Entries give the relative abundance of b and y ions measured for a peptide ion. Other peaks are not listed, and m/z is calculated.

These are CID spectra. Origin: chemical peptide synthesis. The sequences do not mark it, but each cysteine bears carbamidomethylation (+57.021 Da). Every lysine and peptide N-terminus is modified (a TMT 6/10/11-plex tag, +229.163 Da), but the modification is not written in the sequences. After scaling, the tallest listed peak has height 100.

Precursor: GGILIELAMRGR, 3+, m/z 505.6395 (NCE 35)
<pre>
175.119:8 y1
232.140:9 y2
260.145:2 y4^2
287.192:4 b1
295.663:9 y5^2
344.213:6 b2
352.205:91 y6^2
388.242:3 y3
416.727:7 y7^2
457.297:33 b3
473.269:10 y8^2
519.282:8 y4
529.811:11 y9^2
570.381:100 b4
586.353:3 y10^2
590.319:13 y5
614.863:5 y11^2
642.389:20 b10^2
670.900:37 b11^2
683.465:39 b5
703.403:8 y6
812.508:67 b6
832.446:6 y7
925.592:3 b7
945.530:2 y8
996.629:2 b8
1127.670:1 b9
</pre>

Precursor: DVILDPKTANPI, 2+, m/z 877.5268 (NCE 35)
<pre>
345.197:9 b1
414.235:1 y4
444.266:5 b2
515.282:1 y5
542.814:1 y8^2
557.350:8 b3
599.356:9 y9^2
620.389:4 b7^2
655.898:7 y10^2
670.434:18 b4
705.432:3 y11^2
706.432:7 b9^2
763.453:91 b10^2
785.461:100 b5
811.980:46 b11^2
969.593:76 y7
1084.620:8 y8
1197.704:7 y9
1239.771:1 b7
1310.788:2 y10
1409.857:3 y11
1411.856:4 b9
1525.899:2 b10
</pre>

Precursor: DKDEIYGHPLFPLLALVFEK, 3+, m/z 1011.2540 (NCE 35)
<pre>
345.197:1 b1
376.276:10 y1
409.245:6 b3^2
473.766:2 b4^2
505.318:8 y2
530.308:2 b5^2
581.376:1 y8^2
611.840:4 b6^2
629.902:2 y9^2
640.350:18 b7^2
652.387:30 y3
702.455:2 b2
703.436:4 y10^2
708.880:52 b8^2
751.455:22 y4
757.406:9 b9^2
808.505:9 y12^2
813.948:47 b10^2
817.482:15 b3
864.539:24 y5
877.034:7 y13^2
887.482:100 b11^2
905.545:3 y14^2
935.576:26 y6
946.525:10 b4
987.077:6 y15^2
992.551:42 b13^2
1043.619:3 y16^2
1048.660:21 y7
1049.093:16 b14^2
1059.609:3 b5
1084.611:35 b15^2
1108.140:5 y17^2
1141.153:37 b16^2
1161.745:4 y8
1165.654:2 y18^2
1190.688:37 b17^2
1222.672:5 b6
1258.797:82 y9
1264.222:14 b18^2
1279.693:16 b7
1328.743:13 b19^2
1344.282:6 y19^2
1405.866:21 y10
1416.752:31 b8
1518.950:3 y11
1616.002:35 y12
1626.889:2 b10
1753.061:2 y13
1773.958:3 b11
</pre>

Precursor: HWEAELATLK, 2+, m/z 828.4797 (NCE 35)
<pre>
367.229:62 b1
376.276:58 y1
441.719:2 b5^2
489.360:38 y2
498.261:2 b6^2
533.780:2 b7^2
552.329:3 y8^2
553.308:36 b2
584.303:2 b8^2
590.407:56 y3
661.445:66 y4
682.351:71 b3
753.388:34 b4
774.529:64 y5
882.431:60 b5
903.571:26 y6
974.608:67 y7
995.515:50 b6
1066.552:51 b7
1103.651:56 y8
1167.600:18 b8
1280.684:7 b9
1289.730:100 y9
</pre>

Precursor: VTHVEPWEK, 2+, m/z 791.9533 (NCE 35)
<pre>
329.239:39 b1
376.276:69 y1
394.729:3 y4^2
430.286:37 b2
446.758:2 b6^2
505.318:51 y2
539.798:21 b7^2
567.345:92 b3
577.314:6 y7^2
604.319:3 b8^2
627.838:16 y8^2
666.414:100 b4
691.398:22 y3
795.456:17 b5
892.509:4 b6
917.493:98 y5
1016.561:61 y6
1078.588:8 b7
1153.620:39 y7
1207.631:26 b8
1254.668:57 y8
</pre>

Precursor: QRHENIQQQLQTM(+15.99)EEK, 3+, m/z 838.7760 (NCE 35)
<pre>
376.276:20 y1
447.741:20 b5^2
504.283:10 b6^2
505.318:20 y2
568.312:20 b7^2
632.341:40 b8^2
634.361:30 y3
696.371:60 b9^2
752.913:100 b10^2
754.385:20 y10^2
780.431:10 b4
781.396:20 y4
810.927:10 y11^2
867.466:20 b12^2
882.444:30 y5
940.984:10 b13^2
1005.505:20 b14^2
1007.558:10 b6
1010.503:20 y6
1070.026:20 b15^2
1123.587:20 y7
1135.617:20 b7
</pre>

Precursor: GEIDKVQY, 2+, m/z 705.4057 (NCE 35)
<pre>
287.192:2 b1
416.234:19 b2
501.305:42 b5^2
529.318:9 b3
550.839:68 b6^2
614.869:93 b7^2
644.345:100 b4
766.466:89 y4
881.493:13 y5
994.577:16 y6
1001.603:4 b5
1100.672:6 b6
1123.620:4 y7
</pre>

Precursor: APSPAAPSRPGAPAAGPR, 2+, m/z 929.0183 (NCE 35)
<pre>
272.172:2 y2
301.207:30 b1
329.193:3 y3
398.260:1 b2
400.230:4 y4
485.292:18 b3
532.806:1 b9^2
567.312:4 y12^2
568.320:17 y6
582.345:1 b4
602.831:6 y13^2
638.349:2 y14^2
639.357:3 y7
645.362:2 b12^2
653.382:25 b5
686.876:21 y15^2
696.379:8 y8
724.419:40 b6
729.407:4 b14^2
730.392:4 y16^2
764.925:13 b15^2
778.918:95 y17^2
793.432:100 y9
821.472:5 b7
841.962:23 b17^2
908.504:68 b8
949.533:4 y10
1036.565:6 y11
1064.605:38 b9
1133.617:17 y12
1161.658:2 b10
1204.655:7 y13
1218.679:4 b11
1289.716:15 b12
1372.744:3 y15
1457.806:5 b14
1459.776:1 y16
1528.843:6 b15
1556.829:16 y17
1585.865:5 b16
1682.918:15 b17
</pre>

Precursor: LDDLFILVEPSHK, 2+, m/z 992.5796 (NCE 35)
<pre>
343.254:3 b1
376.276:36 y1
458.281:48 b2
513.335:26 y2
573.308:72 b3
600.367:9 y3
649.887:2 y9^2
686.392:21 b4
697.419:100 y4
763.943:5 y11^2
804.945:9 b12^2
821.456:3 y12^2
826.462:34 y5
833.461:43 b5
925.530:43 y6
946.545:74 b6
1038.615:53 y7
1059.629:47 b7
1151.699:19 y8
1158.697:43 b8
1287.740:72 b9
1298.767:22 y9
1384.792:2 b10
1411.851:84 y10
1471.825:10 b11
1526.878:36 y11
1608.883:26 b12
1641.905:9 y12
</pre>

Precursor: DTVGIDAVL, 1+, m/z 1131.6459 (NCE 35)
<pre>
345.197:2 b1
446.245:5 b2
545.313:11 b3
602.335:13 b4
715.419:20 b5
787.456:1 y8
830.446:85 b6
901.483:52 b7
1000.551:100 b8
</pre>